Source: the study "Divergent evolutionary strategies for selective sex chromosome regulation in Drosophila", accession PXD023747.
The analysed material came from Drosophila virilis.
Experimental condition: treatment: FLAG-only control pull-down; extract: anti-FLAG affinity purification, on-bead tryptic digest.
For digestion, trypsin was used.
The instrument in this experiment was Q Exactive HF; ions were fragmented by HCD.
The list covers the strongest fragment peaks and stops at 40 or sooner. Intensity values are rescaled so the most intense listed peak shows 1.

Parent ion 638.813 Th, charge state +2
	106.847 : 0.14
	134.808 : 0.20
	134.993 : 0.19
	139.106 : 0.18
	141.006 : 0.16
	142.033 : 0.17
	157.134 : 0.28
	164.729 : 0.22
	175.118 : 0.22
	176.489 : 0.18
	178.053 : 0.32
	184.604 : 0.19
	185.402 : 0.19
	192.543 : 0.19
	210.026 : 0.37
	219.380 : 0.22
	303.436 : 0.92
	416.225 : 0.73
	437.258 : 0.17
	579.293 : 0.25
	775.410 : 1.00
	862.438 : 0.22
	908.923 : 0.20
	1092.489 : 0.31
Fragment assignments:
a2: 157.134
y1: 175.118
y4: 416.225
y5: 579.293
y7: 775.410
y8: 862.438
y10: 1092.489
Candidate: LADDSPVYPSGR
Posterior probability: 0.99
Modifications: none; Chemical formula: C55H85N15O20; Calculated monoisotopic mass: 1275.6095 Da; Share of listed intensity explained: 42%; Bond coverage: 6 of 11; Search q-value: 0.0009; Protein match: Uncharacterized protein, isoform A (Dvir\GJ12844, B4LBQ8); Taxon: Drosophila virilis; Precursor neutral mass: 1275.611 Da; Residues whose order the peaks leave open: L1-A2, P6-V7, P9-G11